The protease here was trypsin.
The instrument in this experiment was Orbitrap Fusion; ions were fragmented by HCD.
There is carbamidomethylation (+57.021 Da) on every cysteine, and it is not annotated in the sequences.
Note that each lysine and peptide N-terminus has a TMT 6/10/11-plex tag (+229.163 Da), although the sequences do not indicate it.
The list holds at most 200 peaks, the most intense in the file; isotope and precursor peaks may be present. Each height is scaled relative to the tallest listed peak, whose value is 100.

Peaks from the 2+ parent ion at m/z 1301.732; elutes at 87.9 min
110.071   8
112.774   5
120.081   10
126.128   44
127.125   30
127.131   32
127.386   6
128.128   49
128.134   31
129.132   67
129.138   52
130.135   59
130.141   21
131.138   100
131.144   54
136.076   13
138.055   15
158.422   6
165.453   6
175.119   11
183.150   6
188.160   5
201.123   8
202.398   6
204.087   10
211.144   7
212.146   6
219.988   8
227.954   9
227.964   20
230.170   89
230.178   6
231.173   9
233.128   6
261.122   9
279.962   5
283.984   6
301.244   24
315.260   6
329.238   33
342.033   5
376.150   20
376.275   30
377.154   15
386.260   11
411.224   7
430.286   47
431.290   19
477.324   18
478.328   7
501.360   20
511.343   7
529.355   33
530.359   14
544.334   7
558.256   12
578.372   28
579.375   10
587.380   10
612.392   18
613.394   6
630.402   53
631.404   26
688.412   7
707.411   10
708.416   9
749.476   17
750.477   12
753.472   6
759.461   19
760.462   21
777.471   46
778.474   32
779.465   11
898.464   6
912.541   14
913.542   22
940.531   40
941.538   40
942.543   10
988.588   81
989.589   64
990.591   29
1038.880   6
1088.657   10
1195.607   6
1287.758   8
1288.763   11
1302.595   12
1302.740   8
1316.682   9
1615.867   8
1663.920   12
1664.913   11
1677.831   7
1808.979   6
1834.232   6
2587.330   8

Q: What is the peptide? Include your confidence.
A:
* VTVTFYPYDVTVPIAETTK (fairly confident)

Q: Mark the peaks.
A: reporter (131.138) | whole tag (230.170) | y7 (988.588) | reporter (129.132) | y7 iso1 (989.589) | reporter (130.135) | reporter (131.144) | b4 (630.402) | reporter (129.138) | reporter (128.128) | b2 (430.286) | b5 (777.471) | reporter (126.128) | b6 (940.531) | b6 iso1 (941.538) | b3 (529.355) | b1 (329.238) | reporter (127.131) | b5 iso1 (778.474) | reporter (128.134) | y1 (376.275) | reporter (127.125) | y7 iso2 (990.591) | y3 (578.372) | b4 iso1 (631.404) | a1 (301.244) | reporter (130.141) | a3 (501.360) | internal-PYD (376.150) | b5-18 (759.461) | b2 iso1 (431.290) | y2 (477.324) | b4-18 (612.392) | a5 (749.476) | a6 (912.541) | b3 iso1 (530.359) | Y immonium (136.076) | a5 iso1 (750.477) | y10 iso1 (1288.763) | F immonium (120.081) | y3 iso1 (579.375) | y4 (707.411) | b6 iso2 (942.543) | whole tag iso1 (231.173) | internal-YP (261.122) | y4 iso1 (708.416) | y10 (1287.758) | internal-TV (201.123) | b3-18 (511.343) | y2 iso1 (478.328) | internal-PIAE (411.224) | internal-PI (211.144) | b4-18 iso1 (613.394) | internal-YP-28 (233.128) | internal-PI-28 (183.150)

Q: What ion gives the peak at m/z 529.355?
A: Identity of m/z 529.355: b3 - the first 3 residues (VTV), charge 1+.